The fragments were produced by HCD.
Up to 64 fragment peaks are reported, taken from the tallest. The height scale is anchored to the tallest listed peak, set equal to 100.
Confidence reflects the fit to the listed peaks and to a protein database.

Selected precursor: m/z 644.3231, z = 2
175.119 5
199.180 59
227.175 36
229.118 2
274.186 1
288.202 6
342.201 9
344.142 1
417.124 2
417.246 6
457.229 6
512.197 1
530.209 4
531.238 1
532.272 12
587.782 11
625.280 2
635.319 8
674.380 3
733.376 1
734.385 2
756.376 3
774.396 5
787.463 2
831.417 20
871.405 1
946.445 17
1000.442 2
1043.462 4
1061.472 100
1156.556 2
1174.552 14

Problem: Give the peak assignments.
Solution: y9 1061.472; a2 199.180; b2 227.175; y7 831.417; y8 946.445; y10 1174.552; y4 532.272; y10++ 587.782; b3 342.201; parent-H2O++ 635.319; b4 457.229; y3 417.246; y2 288.202; y1 175.119; y6 774.396; y9-H2O 1043.462; b7 756.376; internal DDGE 417.124; internal LD 229.118; b9 1000.442; b6-H2O 625.280; internal LDD 344.142; b8 871.405; y9++ 531.238

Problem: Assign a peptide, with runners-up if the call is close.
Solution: ILDDGEIDEIR
Certainty: high

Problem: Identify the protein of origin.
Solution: IQ motif and ubiquitin-like domain-containing protein (IQUB, Q8NA54), residues 762 to 772.

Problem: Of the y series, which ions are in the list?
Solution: y1, y2, y3, y4, y6, y7, y8, y9 and y10.

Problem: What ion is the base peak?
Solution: You are looking at y9 at m/z 1061.472, which corresponds to the last 9 residues (DDGEIDEIR), charge 1+.